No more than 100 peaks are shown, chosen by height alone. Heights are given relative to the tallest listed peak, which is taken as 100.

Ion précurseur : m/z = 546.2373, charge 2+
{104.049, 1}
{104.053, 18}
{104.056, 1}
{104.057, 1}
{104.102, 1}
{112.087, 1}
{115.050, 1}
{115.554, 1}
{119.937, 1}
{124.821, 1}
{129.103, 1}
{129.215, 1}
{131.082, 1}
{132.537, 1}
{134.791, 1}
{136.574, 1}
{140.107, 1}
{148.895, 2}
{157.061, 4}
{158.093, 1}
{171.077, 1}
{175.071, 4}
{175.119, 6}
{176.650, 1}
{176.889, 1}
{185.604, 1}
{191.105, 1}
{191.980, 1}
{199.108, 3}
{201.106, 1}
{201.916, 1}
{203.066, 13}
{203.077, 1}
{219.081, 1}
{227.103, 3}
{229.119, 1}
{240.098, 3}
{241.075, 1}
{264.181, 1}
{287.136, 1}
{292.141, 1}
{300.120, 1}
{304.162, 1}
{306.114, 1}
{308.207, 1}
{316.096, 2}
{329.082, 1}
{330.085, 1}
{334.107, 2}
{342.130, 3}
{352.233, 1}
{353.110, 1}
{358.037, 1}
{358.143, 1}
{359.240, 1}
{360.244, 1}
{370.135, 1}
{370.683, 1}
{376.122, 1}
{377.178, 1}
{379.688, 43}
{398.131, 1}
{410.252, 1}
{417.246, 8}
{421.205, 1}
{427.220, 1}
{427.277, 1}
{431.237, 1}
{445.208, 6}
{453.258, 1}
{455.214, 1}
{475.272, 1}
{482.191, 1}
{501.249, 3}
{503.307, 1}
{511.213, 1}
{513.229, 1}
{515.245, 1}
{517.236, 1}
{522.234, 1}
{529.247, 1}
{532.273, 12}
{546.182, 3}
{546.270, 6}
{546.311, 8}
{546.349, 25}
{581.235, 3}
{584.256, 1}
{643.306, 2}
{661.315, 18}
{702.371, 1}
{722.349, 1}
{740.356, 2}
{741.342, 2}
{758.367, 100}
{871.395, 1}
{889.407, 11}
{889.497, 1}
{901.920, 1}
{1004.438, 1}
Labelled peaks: y1 175.119, y2 304.162, y3 417.246, y4 532.273, y5 661.315, y6 758.367, y6^2 379.688, y7 889.407, y7^2 445.208, y8 1004.438, b2 203.066, b3 334.107, y1-NH3 158.093, y2-NH3 287.136, y4-NH3 515.245, y5-H2O 643.306, y6-H2O 740.356, y6-NH3 741.342, y6-H2O^2 370.683, y7-H2O 871.395, b3-H2O 316.096, a2 175.071, a3 306.114, int PE-CO 199.108, int PE 227.103, int DL 229.119, int PED 342.130, int MPE 358.143, int PEDL 455.214, int PEDLE 584.256, Imm-M 104.053, Imm-R-NH3 112.087
Candidates, best first:
- SDMPEDLER (0.99)
Molecular formula: C43H70N12O19S; Error: -0.0 ppm; Intensity explained: 74%; Cleavages seen: 8 of 8; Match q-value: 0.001; Source protein: Small ribosomal subunit protein uS15 (rps15p, A0A060HM48); Location: 82-90; Neutral mass: 1090.460 Da; Order not shown by the fragments: none

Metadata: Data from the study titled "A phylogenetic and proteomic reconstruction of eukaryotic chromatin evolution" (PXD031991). Sample details: organism: Acanthamoeba castellanii; extract: acid-extracted histones. Proteolytic enzyme: trypsin. The fragmentation method was HCD, and the measurements were made on Orbitrap Fusion Lumos.